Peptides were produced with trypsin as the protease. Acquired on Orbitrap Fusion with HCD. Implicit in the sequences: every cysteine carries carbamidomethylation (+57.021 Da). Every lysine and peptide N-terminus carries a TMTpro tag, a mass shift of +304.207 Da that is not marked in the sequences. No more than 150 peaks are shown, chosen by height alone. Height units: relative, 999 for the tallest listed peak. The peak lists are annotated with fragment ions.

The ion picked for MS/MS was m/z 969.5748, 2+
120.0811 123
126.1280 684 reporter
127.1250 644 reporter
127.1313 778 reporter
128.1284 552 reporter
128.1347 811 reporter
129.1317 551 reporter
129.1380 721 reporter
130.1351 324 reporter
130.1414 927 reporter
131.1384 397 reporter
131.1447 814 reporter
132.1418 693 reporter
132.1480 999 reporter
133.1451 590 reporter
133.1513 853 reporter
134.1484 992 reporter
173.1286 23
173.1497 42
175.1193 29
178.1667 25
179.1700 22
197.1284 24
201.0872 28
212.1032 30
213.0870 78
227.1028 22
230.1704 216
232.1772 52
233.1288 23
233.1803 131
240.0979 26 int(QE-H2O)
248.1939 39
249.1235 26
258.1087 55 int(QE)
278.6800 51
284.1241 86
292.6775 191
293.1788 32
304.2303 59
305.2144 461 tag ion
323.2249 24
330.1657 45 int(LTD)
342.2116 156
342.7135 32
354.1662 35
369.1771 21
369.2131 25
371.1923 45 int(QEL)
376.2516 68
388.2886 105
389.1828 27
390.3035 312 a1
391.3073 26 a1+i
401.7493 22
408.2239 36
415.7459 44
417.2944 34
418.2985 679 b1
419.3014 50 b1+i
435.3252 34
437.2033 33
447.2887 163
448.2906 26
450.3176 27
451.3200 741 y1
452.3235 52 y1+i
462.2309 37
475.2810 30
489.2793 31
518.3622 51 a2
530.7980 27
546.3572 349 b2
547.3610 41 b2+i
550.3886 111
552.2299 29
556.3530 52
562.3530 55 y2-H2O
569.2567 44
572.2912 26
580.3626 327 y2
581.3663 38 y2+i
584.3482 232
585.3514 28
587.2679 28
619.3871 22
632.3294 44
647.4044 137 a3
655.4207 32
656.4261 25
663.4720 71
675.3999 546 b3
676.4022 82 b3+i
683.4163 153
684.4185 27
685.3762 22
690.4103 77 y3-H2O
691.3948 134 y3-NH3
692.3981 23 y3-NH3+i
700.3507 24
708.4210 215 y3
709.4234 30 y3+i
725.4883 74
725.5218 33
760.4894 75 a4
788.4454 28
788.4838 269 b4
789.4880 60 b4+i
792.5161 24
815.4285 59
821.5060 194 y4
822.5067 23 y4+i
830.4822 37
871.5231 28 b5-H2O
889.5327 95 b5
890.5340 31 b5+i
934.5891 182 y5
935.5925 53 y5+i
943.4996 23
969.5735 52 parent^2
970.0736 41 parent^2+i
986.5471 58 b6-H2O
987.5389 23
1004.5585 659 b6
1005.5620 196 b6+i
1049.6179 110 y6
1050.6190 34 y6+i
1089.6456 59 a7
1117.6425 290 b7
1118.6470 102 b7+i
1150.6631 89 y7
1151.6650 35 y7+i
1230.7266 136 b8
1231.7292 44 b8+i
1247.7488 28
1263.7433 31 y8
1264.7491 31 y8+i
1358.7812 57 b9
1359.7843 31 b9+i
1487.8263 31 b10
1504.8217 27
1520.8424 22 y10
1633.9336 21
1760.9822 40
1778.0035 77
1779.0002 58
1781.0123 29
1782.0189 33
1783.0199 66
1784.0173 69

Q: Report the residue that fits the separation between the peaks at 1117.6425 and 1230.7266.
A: It works out to 113.0841, which fits leucine or isoleucine (L/I) (residue mass 113.0841).

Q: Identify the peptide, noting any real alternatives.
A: LQELTDLLQEK, probability 0.99

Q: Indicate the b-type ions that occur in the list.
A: b1, b2, b3, b4, b5, b6, b7, b8, b9 and b10.

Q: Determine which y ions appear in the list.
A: y1, y2, y3, y4, y5, y6, y7, y8 and y10.

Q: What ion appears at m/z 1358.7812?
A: The identity of the m/z 1358.7812 peak is b9: the first 9 residues (LQELTDLLQ), charge 1+.

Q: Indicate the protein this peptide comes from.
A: E3 ubiquitin protein ligase (Rnf20, D3ZYQ9), residues 232 to 242; number of other genes with the same peptide: 1.